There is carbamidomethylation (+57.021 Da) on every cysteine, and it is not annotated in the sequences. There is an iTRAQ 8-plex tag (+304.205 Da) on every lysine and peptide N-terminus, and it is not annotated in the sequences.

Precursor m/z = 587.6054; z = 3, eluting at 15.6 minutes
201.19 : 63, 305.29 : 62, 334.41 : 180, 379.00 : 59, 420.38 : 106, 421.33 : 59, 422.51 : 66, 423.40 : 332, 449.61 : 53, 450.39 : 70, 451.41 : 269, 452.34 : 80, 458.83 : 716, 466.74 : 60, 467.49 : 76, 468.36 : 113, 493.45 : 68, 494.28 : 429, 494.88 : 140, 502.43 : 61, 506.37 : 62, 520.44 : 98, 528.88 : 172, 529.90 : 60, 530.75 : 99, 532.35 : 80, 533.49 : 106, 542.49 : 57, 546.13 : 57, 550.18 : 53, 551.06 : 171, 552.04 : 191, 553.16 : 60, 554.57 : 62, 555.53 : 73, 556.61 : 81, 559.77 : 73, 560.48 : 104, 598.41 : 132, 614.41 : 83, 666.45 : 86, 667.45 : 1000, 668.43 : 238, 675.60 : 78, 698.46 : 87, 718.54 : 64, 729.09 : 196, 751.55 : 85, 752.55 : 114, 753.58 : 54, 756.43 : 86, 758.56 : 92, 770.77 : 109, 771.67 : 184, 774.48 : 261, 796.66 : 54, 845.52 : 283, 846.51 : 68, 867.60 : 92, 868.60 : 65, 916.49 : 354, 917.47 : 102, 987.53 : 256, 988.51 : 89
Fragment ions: 451.41 [y1 +K], 614.41 [y2 +M[+31.9898]], 774.48 [y3 +C], 532.35 [y6²⁺ +M[+15.9949]AA], 468.36 [b1 +Y], 698.46 [b3 +DD], 987.53 [b6 +M[+15.9949]AA], 494.28 [b6²⁺], 756.43 [y3-H2O], 423.40 [y4²⁺ or b4²⁺], 458.83 [y5²⁺ or b5²⁺], 845.52 [y4 or b4], 916.49 [y5 or b5], 452.34 [y1 M+1], 988.51 [b6 M+1]
Likeliest peptide: YDDM[+15.9949]AACM[+31.9898]K
Certainty: 90%
Lower-ranked matches: none found
Chemical formula: C58[13C]14H117N17[15N]2O25S3
Calculated monoisotopic mass: 1759.8041 Da
Error: -5.5 ppm
Cleavages seen: 5 of 8
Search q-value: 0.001
From protein: 14-3-3 protein zeta/delta (Ywhaz, P63102)
Location: 19-27

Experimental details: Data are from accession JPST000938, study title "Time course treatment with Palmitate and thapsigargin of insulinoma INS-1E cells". The sample comes from Rattus rattus. Cleavage enzyme: trypsin. Run on LTQ Orbitrap Velos, fragmented with CID. Fragment masses are of low resolution, good to about 0.5 m/z.